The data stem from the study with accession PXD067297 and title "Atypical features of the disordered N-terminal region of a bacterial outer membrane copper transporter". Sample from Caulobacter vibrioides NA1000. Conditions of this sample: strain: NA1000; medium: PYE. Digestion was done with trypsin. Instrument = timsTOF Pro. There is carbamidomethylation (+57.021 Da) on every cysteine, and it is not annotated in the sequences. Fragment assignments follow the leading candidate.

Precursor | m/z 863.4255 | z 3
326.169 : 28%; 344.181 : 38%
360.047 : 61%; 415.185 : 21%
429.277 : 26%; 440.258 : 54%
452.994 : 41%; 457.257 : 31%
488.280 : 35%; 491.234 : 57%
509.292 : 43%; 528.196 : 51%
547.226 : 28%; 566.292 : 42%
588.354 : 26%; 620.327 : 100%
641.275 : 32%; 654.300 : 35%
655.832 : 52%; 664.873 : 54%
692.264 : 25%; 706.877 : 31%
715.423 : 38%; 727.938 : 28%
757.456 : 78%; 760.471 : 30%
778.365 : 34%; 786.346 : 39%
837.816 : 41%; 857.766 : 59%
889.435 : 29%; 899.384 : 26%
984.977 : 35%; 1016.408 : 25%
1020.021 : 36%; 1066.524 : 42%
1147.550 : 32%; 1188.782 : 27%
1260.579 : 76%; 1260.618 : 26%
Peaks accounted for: b3-H2O 326.169, b3 344.181, b4 457.257, y4 488.280, b5 620.327, y12-H2O^2 655.832, y7 757.456, precursor-NH3^3 857.766, b8 889.435, y18^2 984.977, y19^2 1066.524, b11 1260.618
Top candidate: LTEIYGPDEELPDTEEGLVELAR
Confidence: very likely, 90%
Molecular formula: C113H178N26O43
Calculated mass: 2587.2541 Da
Mass error: +0.2 ppm
Intensity explained: 34%
Cleavages seen: 7 of 22
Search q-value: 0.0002
From protein: DNA-directed RNA polymerase subunit beta (rpoB, B8GZW7)
Residues: 1166-1188
Organism: Caulobacter vibrioides
Residues whose order the peaks leave open: L1-E3, G6-D8, E9-L11, P12-E16, G17-V19, E20-R23